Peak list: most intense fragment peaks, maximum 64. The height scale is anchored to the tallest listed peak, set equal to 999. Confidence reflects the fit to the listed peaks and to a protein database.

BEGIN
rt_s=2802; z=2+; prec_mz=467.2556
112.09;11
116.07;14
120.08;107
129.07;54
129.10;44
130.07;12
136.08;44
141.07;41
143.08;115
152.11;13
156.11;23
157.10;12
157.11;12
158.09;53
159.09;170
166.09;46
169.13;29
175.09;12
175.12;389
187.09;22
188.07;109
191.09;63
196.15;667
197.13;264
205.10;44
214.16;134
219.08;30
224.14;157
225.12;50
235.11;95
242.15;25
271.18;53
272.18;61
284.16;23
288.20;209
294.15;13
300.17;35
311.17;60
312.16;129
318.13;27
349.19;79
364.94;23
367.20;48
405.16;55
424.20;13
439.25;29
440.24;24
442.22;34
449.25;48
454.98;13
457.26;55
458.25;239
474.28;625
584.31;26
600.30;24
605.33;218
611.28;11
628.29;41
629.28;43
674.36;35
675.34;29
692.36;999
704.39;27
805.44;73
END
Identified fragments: 112.09 (immonium R-NH3), 157.11 (y1-H2O), 158.09 (y1-NH3), 159.09 (immonium W), 175.12 (y1), 191.09 (internal SM-CO), 214.16 (a2), 219.08 (internal SM), 224.14 (b2-H2O), 225.12 (b2-NH3), 242.15 (b2), 271.18 (y2-NH3), 272.18 (internal WI-CO), 288.20 (y2), 300.17 (internal WI), 311.17 (b3-H2O), 312.16 (b3-NH3), 318.13 (internal MW), 405.16 (internal SMW), 442.22 (b4-H2O), 457.26 (y3-NH3), 458.25 (precursor-H2O^2), 474.28 (y3), 605.33 (y4), 628.29 (b5-H2O), 629.28 (b5-NH3), 692.36 (y5), 805.44 (y6)
Candidates: {"QLSMWIR": 0.99}
Source protein: Thioredoxin-related transmembrane protein 1 (TMX1, Q9H3N1); Location: 157-163; Taxon: Homo sapiens; Observed mass: 932.497 Da; Order not shown by the fragments: none

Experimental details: Organism of origin: Homo sapiens. Fragmentation was carried out by HCD.